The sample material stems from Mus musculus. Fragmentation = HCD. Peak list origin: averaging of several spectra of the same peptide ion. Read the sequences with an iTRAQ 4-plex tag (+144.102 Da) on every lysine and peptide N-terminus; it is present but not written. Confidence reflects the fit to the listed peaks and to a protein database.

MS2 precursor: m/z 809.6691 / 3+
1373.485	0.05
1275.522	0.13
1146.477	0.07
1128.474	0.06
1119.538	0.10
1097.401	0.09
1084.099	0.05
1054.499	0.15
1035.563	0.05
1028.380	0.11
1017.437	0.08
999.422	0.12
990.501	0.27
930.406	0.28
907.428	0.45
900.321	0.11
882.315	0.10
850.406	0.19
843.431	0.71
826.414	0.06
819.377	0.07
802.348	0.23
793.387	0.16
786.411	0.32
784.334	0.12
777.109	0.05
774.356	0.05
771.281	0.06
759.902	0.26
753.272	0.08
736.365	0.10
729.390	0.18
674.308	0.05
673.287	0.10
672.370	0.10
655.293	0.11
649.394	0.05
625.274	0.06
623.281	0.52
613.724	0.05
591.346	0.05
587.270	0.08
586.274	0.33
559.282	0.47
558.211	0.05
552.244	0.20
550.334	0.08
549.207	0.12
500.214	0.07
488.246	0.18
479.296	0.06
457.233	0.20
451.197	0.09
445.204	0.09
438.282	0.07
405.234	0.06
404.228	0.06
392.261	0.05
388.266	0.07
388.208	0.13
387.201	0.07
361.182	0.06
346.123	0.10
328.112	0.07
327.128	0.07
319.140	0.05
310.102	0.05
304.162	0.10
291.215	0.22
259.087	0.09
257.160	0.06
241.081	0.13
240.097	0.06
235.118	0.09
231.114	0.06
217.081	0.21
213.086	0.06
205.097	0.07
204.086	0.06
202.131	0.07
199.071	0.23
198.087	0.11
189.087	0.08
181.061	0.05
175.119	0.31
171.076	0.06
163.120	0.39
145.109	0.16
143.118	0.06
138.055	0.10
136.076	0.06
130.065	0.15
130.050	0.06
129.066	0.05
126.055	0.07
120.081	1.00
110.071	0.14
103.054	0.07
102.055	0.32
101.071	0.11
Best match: GWS[Phospho]ESEQSEEFGGGIATM[Oxidation]ER
Estimated confidence: very strong
Monoisotopic mass: 2425.9855 Da | Matched intensity: 69% | Cleavages seen: 15 of 19 | From protein: LIM domain and actin-binding protein 1 (Lima1, Q9ERG0) | Stretches of unproven order: S3-S5, S8-E10
Annotation: y1 175.119, y2 304.162, y3 451.197, y4 552.244, y5 623.281, y6 736.365, y7 793.387, y8 850.406, y9 907.428, y10 1054.499, b1 202.131, b2 388.208, b5 771.281, b6 900.321, b7 1028.380, y3-CH4SO 387.201, y4-CH4SO 488.246, y5-CH4SO 559.282, y6-CH4SO 672.370, y7-CH4SO 729.390, y8-CH4SO 786.411, y9-CH4SO 843.431, y10-CH4SO 990.501, y11-CH4SO 1119.538, b3-H3PO4 457.233, b4-H3PO4 586.274, b5-H2O 753.272, b6-H3PO4 802.348, b6-H2O 882.315, b7-H3PO4 930.406, b8-H3PO4 1017.437, b8-H2O 1097.401, b9-H3PO4 1146.477, b10-H3PO4 1275.522, int ES-CO 189.087, int ES-H2O 199.071, int FG 205.097, int ES 217.081, int EE-H2O 241.081, int EE 259.087, int FGGG 319.140, int ESE-H2O 328.112, int ESE 346.123, imm Q 101.071, imm E 102.055, imm F 120.081, cleaved tag 145.109, b4-H3PO4+i 587.270